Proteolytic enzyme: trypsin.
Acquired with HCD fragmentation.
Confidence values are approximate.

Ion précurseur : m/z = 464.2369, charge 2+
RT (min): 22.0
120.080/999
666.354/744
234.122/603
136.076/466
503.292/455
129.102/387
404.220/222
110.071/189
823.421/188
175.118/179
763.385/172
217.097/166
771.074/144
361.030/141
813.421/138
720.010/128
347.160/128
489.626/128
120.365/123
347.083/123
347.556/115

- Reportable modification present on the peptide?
  No, none.

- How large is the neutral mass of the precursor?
  926.459 Da, the result of (m/z minus 1.00728) times 2.

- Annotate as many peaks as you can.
  175.12 [y1], 404.22 [y3], 503.29 [y4], 666.35 [y5], 813.42 [y6], 234.12 [a2], 120.08 [immonium F], 136.08 [immonium Y]

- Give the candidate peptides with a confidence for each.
  NFYVQTR
Probability correct: 99%